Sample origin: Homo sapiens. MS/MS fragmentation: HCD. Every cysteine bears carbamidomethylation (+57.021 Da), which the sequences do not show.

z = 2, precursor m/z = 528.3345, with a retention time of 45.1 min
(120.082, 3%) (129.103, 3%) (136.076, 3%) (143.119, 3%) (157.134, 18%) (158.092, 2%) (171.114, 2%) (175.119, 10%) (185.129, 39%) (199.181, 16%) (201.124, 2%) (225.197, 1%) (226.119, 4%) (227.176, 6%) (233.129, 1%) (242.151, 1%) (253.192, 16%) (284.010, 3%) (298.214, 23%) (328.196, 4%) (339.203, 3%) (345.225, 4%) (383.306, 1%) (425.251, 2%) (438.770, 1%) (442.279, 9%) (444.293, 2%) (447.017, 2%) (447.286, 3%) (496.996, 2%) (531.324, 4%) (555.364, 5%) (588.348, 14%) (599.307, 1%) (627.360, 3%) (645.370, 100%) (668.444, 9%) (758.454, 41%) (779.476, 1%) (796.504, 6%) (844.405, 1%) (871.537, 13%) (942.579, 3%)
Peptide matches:
- LALLGGSVGIR, very strong
Mods: none | Mass error: +4.3 ppm | Cleavages seen: 9 of 10 | Source protein: P2X purinoceptor 6 (P2RX6, O15547) | Position in protein: 257-267 | Species: Homo sapiens | Precursor neutral mass: 1054.654 Da | Order not fixed by the main ion series: G9-I10
Peaks accounted for: {"int. LG-CO": 143.119, "a2+": 157.134, "y1-NH3+": 158.092, "int. LG": 171.114, "y1+": 175.119, "b2+": 185.129, "int. LL-CO": 199.181, "int. LL": 227.176, "b3+": 298.214, "y3-NH3+": 328.196, "y3+": 345.225, "y4+": 444.293, "y5+": 531.324, "y6+": 588.348, "y7-H2O+": 627.360, "y7+": 645.370, "y8+": 758.454, "y9+": 871.537, "y10+": 942.579}